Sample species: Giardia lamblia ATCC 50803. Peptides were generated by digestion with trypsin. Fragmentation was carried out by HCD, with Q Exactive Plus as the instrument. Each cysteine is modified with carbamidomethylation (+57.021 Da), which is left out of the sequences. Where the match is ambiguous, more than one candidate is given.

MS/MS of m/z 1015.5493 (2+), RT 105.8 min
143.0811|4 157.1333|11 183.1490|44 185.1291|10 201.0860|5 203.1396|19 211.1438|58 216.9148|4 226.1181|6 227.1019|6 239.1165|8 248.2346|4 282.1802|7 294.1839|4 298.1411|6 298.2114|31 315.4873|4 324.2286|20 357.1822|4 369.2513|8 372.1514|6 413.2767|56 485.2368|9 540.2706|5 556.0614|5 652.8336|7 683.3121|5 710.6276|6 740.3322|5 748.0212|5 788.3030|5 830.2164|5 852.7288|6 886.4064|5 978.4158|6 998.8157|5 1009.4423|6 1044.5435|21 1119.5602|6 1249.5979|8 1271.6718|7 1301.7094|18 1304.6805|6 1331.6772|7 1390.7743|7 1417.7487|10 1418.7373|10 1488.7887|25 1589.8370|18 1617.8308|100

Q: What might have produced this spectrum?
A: ALLAFDQERPYLAEPLLA
P(correct): 0.99
Could also be: none in contention

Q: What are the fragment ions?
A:
  203.1396 y2
  413.2767 y4
  185.1291 b2
  298.2114 b3
  369.2513 b4
  1044.5435 b9
  652.8336 b11^2+
  1417.7487 b12
  1488.7887 b13
  1617.8308 b14
  157.1333 a2
  1589.8370 a14
  183.1490 int(PL-28)
  201.0860 int(AE)
  211.1438 int(PL)
  227.1019 int(EP)
  298.1411 int(AEP)
  324.2286 int(PLL)

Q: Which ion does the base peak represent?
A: The ion b14 gives the peak at m/z 1617.8308; it corresponds to the first 14 residues (ALLAFDQERPYLAE), charge 1+.

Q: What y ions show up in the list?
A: y2 and y4.